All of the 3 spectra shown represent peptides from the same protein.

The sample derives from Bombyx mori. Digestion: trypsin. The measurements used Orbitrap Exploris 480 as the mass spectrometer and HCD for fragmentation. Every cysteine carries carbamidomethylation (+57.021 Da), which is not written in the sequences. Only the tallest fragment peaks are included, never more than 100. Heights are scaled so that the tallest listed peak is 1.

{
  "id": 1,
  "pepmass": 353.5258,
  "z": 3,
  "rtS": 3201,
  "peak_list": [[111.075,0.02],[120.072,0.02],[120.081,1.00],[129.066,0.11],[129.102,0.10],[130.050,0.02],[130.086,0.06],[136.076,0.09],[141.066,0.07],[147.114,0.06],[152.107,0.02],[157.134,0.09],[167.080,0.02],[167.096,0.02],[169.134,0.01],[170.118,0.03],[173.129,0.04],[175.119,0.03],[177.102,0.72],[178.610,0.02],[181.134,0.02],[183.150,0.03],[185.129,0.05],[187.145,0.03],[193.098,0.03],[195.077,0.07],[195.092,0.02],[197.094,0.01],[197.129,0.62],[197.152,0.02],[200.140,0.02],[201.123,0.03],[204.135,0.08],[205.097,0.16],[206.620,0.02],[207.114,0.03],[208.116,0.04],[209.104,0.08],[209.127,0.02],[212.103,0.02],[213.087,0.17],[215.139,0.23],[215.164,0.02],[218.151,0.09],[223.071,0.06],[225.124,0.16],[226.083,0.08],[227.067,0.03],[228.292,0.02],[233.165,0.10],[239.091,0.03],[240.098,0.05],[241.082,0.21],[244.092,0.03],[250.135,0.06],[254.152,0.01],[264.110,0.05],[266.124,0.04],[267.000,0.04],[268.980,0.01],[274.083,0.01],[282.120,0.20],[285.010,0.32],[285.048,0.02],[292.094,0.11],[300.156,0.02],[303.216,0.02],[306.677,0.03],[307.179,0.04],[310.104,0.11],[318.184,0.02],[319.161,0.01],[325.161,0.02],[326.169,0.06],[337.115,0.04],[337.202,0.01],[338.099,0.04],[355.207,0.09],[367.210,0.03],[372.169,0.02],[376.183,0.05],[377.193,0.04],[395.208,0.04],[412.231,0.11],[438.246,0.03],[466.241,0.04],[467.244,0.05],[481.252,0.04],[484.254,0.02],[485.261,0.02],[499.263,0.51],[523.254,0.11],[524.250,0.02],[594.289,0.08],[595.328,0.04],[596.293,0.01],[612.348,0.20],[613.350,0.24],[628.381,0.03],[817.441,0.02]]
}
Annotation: 147.114 = y1, 218.151 = y2, 355.207 = y3, 412.231 = y4, 206.620 = y4²⁺, 499.263 = y5, 250.135 = y5²⁺, 612.348 = y6, 306.677 = y6²⁺, 300.156 = b3, 129.102 = y1-H2O, 130.086 = y1-NH3, 200.140 = y2-H2O, 201.123 = y2-NH3, 337.202 = y3-H2O, 395.208 = y4-NH3, 481.252 = y5-H2O, 225.124 = b2-H2O, 215.139 = a2, 264.110 = int. SGH-H2O, 266.124 = int. GHA, 282.120 = int. SGH, 318.184 = int. LGF, 120.081 = imm. F
ID: ELGFISGHAK
Match probability: 0.99

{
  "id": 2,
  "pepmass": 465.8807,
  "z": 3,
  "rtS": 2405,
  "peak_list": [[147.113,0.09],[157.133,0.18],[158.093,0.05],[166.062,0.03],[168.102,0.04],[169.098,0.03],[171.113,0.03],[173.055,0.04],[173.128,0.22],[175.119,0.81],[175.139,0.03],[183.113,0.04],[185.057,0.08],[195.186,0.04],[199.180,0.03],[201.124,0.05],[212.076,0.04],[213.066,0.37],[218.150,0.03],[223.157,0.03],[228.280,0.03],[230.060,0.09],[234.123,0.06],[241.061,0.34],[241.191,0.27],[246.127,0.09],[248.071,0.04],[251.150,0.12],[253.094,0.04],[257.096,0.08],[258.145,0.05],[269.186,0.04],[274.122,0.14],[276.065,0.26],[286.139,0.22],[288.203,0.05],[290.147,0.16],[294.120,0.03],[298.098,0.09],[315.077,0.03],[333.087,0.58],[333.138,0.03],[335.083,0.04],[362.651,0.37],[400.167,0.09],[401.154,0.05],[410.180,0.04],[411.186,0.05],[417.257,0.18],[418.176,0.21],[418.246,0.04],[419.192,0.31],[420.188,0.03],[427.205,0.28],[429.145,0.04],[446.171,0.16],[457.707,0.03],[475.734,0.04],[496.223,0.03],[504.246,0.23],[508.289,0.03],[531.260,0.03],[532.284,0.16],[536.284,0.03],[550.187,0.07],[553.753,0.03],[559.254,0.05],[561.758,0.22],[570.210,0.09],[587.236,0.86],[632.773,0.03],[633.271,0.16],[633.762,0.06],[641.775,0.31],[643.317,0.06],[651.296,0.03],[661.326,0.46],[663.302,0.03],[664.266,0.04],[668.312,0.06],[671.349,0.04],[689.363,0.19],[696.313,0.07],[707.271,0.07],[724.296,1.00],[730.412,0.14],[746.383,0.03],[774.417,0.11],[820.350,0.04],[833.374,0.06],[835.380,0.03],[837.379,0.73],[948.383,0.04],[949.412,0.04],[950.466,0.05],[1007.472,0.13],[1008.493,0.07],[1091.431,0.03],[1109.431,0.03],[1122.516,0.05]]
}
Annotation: 175.119 = y1, 290.147 = y2, 427.205 = y3, 587.236 = y4, 294.120 = y4²⁺, 724.296 = y5, 362.651 = y5²⁺, 837.379 = y6, 419.192 = y6²⁺, 950.466 = y7, 475.734 = y7²⁺, 504.246 = y8²⁺, 1122.516 = y9, 561.758 = y9²⁺, 641.775 = y10²⁺, 274.122 = b2, 446.171 = b4, 559.254 = b5, 158.093 = y1-NH3, 410.180 = y3-NH3, 570.210 = y4-NH3, 707.271 = y5-NH3, 820.350 = y6-NH3, 632.773 = y10-H2O²⁺, 246.127 = a2, 418.176 = a4, 531.260 = a5, 171.113 = int. GI, 173.055 = int. DG, 223.157 = int. LH-CO, 248.071 = int. CD-CO, 251.150 = int. LH, 253.094 = int. HD, 276.065 = int. CD, 286.139 = int. DGI, 298.098 = int. HC, 333.087 = int. CDG, 550.187 = int. HCHD
ID: LCDGILHCHDR
Match probability: 0.99

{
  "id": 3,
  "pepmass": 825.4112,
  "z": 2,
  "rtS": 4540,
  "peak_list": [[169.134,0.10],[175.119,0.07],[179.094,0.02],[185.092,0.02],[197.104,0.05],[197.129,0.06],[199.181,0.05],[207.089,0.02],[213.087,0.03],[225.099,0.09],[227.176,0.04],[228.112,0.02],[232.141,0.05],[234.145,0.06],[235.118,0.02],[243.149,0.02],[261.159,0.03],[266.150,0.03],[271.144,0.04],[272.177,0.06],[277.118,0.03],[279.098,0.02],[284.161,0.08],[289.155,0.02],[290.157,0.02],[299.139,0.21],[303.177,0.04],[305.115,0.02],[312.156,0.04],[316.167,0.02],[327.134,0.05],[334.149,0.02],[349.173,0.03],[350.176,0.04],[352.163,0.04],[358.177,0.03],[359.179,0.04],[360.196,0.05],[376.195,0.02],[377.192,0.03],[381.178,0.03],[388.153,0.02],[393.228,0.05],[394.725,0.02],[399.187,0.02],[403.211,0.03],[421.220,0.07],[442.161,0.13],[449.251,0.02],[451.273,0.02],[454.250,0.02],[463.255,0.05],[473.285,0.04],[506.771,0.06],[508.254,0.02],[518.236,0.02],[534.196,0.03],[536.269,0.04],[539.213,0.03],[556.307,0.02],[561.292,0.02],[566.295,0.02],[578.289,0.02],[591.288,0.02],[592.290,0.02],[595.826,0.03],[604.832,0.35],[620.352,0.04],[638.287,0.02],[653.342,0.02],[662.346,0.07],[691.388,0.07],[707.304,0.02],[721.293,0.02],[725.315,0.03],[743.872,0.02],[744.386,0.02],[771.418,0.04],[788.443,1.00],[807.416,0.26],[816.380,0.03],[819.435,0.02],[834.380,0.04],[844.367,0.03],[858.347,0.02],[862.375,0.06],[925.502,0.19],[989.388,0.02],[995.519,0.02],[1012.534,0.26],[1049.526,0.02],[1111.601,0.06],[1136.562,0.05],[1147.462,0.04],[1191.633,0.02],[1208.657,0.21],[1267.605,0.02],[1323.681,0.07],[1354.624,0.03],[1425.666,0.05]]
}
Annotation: 175.119 = y1, 232.141 = y2, 360.196 = y3, 473.285 = y4, 620.352 = y5, 691.388 = y6, 788.443 = y7, 394.725 = y7²⁺, 925.502 = y8, 463.255 = y8²⁺, 1012.534 = y9, 506.771 = y9²⁺, 1111.601 = y10, 556.307 = y10²⁺, 1208.657 = y11, 604.832 = y11²⁺, 1323.681 = y12, 662.346 = y12²⁺, 743.872 = y13²⁺, 327.134 = b2, 442.161 = b3, 539.213 = b4, 638.287 = b5, 725.315 = b6, 862.375 = b7, 771.418 = y7-NH3, 1191.633 = y11-NH3, 595.826 = y11-H2O²⁺, 653.342 = y12-H2O²⁺, 707.304 = b6-H2O, 844.367 = b7-H2O, 299.139 = a2, 834.380 = a7, 169.134 = int. PV-CO, 185.092 = int. DP-CO, 197.104 = int. SH-CO, 197.129 = int. PV, 207.089 = int. SH-H2O, 213.087 = int. DP, 225.099 = int. SH, 235.118 = int. HP, 261.159 = int. FL, 266.150 = int. PVS-H2O, 279.098 = int. YD, 284.161 = int. PVS, 312.156 = int. DPV, 316.167 = int. PAF, 399.187 = int. DPVS, 421.220 = int. PVSH
ID: YYDPVSHPAFLQGR
Match probability: 0.99

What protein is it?
Serine protease nudel (692672, A0A8R2C6P3).